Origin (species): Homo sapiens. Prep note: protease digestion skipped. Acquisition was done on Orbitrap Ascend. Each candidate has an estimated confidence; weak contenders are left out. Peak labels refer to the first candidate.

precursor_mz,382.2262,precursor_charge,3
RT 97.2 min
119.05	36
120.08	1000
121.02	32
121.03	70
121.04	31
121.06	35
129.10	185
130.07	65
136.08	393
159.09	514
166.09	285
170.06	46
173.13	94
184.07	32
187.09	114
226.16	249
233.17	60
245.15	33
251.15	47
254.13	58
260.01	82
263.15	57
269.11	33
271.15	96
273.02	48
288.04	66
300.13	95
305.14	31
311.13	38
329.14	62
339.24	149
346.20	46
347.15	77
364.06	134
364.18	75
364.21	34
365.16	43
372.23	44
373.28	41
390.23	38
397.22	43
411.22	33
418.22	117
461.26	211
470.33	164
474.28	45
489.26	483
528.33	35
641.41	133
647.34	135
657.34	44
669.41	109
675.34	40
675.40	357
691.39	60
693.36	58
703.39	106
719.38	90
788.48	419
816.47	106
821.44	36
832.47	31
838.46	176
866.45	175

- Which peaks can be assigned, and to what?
  y3 373.28, y4 470.33, b2 271.15, b3 418.22, b4 489.26, b5 675.34, b2-17 254.13, a3 390.23, a4 461.26, a5 647.34, int(PKI) 339.24, immonium F 120.08, immonium W 159.09

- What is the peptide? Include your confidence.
  NRFAWPKIL (confidence 99%)

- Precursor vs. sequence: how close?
  Calc. m/z 382.2257, error +1.3 ppm.